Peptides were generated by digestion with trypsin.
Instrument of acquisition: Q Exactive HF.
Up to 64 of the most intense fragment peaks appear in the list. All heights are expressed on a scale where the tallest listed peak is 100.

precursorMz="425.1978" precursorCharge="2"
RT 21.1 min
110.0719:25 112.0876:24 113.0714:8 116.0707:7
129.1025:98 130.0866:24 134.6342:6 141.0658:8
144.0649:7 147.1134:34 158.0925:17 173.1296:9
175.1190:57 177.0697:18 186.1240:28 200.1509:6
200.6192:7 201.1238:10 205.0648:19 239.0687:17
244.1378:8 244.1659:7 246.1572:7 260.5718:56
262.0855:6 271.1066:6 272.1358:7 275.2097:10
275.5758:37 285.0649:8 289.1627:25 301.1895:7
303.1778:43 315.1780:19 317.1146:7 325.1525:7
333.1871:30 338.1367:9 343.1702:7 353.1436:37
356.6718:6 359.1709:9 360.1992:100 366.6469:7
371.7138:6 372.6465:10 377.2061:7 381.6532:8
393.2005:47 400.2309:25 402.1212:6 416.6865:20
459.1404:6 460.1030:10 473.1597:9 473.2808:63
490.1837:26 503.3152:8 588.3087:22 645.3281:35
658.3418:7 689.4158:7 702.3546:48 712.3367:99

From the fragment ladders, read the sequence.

A neutral mass of 848.381 Da follows from the precursor at m/z 425.1978 with charge 2+.

y series | from C-terminus | start H2O + H+ (19.018):
y1 175.1190: +156.1012 = R
y2 289.1627: +114.0437 = N
y3 360.1992: +71.0365 = A
y4 473.2808: +113.0816 = L/I
y5 588.3087: +115.0279 = D
y6 645.3281: +57.0194 = G
y7 702.3546: +57.0265 = G
Step from the last y ion to MH+: 147.03 = M(+15.99)

b ladder, read from the N-terminal end, beginning with a proton (1.007):
b2 205.0648: +204.0575 = maybe G + M(+15.99); order not shown
b3 262.0855: +57.0207 = G

Matched peptide: M[Oxidation]GGDIANR. Calculated mass: 848.381 Da. Caveat: nothing in these steps tells L from I.

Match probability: 99%
Peaks accounted for: 360.20 (y3) | 473.28 (y4) | 175.12 (y1) | 702.35 (y7) | 393.20 (precursor-CH4SO²⁺) | 645.33 (y6) | 289.16 (y2) | 112.09 (Imm-R-NH3) | 588.31 (y5) | 416.69 (precursor-NH3²⁺) | 205.06 (b2) | 177.07 (a2) | 158.09 (y1-NH3) | 141.07 (b2-CH4SO) | 343.17 (y3-NH3) | 272.14 (y2-NH3) | 262.09 (b3)